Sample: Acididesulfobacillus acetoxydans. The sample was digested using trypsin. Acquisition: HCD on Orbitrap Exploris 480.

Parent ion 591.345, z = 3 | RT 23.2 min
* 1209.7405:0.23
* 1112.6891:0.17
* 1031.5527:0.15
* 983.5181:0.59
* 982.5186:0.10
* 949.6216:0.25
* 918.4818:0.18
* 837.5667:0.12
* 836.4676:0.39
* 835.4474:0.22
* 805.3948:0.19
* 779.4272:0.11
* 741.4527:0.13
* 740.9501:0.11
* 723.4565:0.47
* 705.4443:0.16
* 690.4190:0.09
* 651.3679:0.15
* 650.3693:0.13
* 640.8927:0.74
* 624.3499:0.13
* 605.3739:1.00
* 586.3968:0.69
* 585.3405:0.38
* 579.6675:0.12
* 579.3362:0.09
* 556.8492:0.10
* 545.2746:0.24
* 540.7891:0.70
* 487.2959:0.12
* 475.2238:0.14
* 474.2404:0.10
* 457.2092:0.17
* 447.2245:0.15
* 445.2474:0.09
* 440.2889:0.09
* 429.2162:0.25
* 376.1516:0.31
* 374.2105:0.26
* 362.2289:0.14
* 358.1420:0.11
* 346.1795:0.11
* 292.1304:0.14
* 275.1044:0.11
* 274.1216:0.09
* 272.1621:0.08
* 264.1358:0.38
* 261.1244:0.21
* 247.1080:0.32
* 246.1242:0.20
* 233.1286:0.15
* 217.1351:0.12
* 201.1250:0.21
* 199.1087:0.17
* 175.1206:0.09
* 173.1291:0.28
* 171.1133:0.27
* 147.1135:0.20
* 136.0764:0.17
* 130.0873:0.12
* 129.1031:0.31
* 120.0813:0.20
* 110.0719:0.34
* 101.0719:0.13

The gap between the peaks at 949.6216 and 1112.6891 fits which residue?
For a gap of 163.0675, the match is tyrosine (Y), with residue mass 163.0633.

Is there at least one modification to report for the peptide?
None to report.

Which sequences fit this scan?
QYTVAPYLIHPLTKK 99%

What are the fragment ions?
147.1135 [y1] | 586.3968 [y5] | 723.4565 [y6] | 362.2289 [y6 2+] | 949.6216 [y8] | 1112.6891 [y9] | 556.8492 [y9 2+] | 1209.7405 [y10] | 605.3739 [y10 2+] | 640.8927 [y11 2+] | 740.9501 [y13 2+] | 292.1304 [b2] | 129.1031 [y1-H2O] | 130.0873 [y1-NH3] | 705.4443 [y6-H2O] | 274.1216 [b2-H2O] | 275.1044 [b2-NH3] | 376.1516 [b3-NH3] | 474.2404 [b4-H2O] | 475.2238 [b4-NH3] | 545.2746 [b5-H2O] | 805.3948 [b7-H2O] | 918.4818 [b8-H2O] | 1031.5527 [b9-H2O] | 101.0719 [a1] | 264.1358 [a2] | 585.3405 [precursor-H2O 3+] | 171.1133 [int(VA)] | 173.1291 [int(TV-CO)] | 201.1250 [int(TV)] | 233.1286 [int(PY-CO)] | 261.1244 [int(PY)] | 272.1621 [int(TVA)] | 374.2105 [int(PYL)] | 440.2889 [int(PLTK)] | 445.2474 [int(APYL)] | 487.2959 [int(PYLI)] | 624.3499 [int(PYLIH)] | 110.0719 [imm. H] | 136.0764 [imm. Y] | 741.4527 [y13 2+ iso1]
Likely also present: TPFGQFQTVR/2 at m/z 590.81, with 175.1206 [y1] | 199.1087 [b2] | 346.1795 [b3] | 650.3693 [y5] | 835.4474 [y7] | 982.5186 [y8]